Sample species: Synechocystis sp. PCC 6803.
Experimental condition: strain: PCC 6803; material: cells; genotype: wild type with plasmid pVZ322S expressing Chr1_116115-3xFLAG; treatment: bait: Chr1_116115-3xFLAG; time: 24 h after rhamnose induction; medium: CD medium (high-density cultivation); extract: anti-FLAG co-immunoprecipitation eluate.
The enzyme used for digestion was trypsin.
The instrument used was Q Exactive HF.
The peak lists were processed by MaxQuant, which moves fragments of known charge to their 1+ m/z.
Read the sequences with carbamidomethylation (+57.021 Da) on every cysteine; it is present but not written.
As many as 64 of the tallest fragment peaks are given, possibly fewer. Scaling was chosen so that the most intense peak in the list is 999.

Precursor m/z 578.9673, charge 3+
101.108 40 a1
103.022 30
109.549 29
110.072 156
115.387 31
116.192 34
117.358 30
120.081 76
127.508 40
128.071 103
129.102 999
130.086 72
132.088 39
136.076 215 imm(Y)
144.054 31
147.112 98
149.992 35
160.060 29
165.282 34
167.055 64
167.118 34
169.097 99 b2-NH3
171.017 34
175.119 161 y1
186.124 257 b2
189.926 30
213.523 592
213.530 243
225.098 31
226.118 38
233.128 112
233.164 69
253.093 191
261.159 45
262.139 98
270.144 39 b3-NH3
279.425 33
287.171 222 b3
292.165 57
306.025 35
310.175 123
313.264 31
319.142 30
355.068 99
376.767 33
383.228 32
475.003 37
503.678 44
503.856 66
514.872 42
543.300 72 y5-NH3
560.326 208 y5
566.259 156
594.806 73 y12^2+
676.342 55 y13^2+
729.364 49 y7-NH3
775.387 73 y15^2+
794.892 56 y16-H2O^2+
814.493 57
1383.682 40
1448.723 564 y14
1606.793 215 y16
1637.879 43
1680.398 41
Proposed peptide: KGTPYAAQTAADSAARR
Match probability: 90%
Modified residues: none
Molecular formula: C72H119N25O25
Calculated mass: 1733.8809 Da
Explained intensity: 35%